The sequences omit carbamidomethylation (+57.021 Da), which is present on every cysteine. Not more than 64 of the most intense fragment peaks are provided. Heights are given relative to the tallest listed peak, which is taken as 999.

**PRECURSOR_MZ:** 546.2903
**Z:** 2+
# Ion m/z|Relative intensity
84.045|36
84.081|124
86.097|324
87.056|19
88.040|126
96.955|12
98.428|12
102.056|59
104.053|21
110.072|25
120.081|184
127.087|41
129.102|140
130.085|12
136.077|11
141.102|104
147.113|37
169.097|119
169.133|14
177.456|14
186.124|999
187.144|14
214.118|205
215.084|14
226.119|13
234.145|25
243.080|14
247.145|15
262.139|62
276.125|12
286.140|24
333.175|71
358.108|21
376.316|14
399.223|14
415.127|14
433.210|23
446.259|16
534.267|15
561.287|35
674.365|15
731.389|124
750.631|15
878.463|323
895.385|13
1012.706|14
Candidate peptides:
1. NVFGLDLADK (0.99)
Chemical formula: C49H78N12O16
Error: +0.2 ppm
Explained intensity: 81%
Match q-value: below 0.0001
Ion assignments: y1 = 147.11, y2 = 262.14, y3 = 333.18, y4 = 446.26, y5 = 561.29, y6 = 674.37, y7 = 731.39, y8 = 878.46, b2 = 214.12, y1-H2O = 129.10, y1-NH3 = 130.09, a1 = 87.06, a2 = 186.12, int VF = 247.15, int GLD = 286.14, int GLDL = 399.22, int FGLD = 433.21, immonium K-NH3 = 84.08, immonium L/I = 86.10, immonium D = 88.04, immonium F = 120.08

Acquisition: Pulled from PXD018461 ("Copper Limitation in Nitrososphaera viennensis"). Organism(s): Nitrososphaera viennensis EN76. Experimental condition: strain: EN76; material: cells; treatment: copper limitation (TETA chelator); time: 13 days; extract: TRIzol protein extract. Proteolytic enzyme: trypsin. Instrument | Q Exactive Plus. Processing: isotope clusters collapsed and converted to charge 1; other peaks left as measured.